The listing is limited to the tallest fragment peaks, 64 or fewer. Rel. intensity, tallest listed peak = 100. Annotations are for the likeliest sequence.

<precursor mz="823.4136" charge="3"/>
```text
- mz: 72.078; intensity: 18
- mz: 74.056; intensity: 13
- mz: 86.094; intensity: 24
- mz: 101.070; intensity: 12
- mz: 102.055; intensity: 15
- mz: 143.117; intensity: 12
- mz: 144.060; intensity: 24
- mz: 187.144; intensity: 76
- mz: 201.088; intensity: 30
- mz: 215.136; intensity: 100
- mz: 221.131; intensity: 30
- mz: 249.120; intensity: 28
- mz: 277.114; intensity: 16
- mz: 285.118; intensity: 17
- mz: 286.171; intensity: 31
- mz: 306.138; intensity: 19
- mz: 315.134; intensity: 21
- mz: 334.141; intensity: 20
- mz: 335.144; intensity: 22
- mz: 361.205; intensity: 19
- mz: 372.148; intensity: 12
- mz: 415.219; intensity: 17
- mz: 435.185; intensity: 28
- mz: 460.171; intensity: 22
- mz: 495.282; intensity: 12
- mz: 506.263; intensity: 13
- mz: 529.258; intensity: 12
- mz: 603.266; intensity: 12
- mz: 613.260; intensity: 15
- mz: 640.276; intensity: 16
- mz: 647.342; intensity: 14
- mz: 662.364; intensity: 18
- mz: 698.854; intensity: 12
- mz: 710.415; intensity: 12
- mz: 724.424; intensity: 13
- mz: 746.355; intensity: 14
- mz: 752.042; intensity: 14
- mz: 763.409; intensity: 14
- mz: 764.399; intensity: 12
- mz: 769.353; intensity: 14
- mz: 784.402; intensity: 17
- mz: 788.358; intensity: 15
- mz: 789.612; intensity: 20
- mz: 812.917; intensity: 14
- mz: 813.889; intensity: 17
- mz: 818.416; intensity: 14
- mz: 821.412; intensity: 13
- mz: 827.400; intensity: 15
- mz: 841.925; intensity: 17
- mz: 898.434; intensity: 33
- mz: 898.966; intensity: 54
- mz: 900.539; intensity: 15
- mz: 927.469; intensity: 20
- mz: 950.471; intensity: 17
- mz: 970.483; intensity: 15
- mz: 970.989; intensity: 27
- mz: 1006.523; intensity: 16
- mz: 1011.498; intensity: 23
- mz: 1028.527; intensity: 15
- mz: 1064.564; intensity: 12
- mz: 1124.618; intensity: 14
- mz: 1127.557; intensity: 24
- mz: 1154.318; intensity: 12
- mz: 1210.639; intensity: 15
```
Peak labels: 613.260 [y5], 827.400 [y7], 898.434 [y8], 506.263 [y9^2], 1124.618 [y10], 784.402 [y14^2], 841.925 [y15^2], 970.483 [y18^2], 1127.557 [y21^2], 215.136 [b2], 286.171 [b3], 415.219 [b4], 529.258 [b5], 187.144 [a2], 72.078 [imm. V], 86.094 [imm. L/I], 101.070 [imm. Q], 102.055 [imm. E], 970.989 [y18^2 isotope]
Best match: TLAENSGLDTQDVIIALTGEHDR
Est. probability: 0.99
Lower-ranked matches: -
Monoisotopic mass: 2467.2191 Da | Mass error: -0.0 ppm | Explained intensity: 38%

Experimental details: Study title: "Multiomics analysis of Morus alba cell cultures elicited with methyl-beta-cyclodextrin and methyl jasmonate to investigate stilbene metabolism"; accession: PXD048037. This sample is of Morus alba origin. The proteins underwent trypsin digestion. Instrument: 6550 iFunnel Q-TOF LC/MS, CID.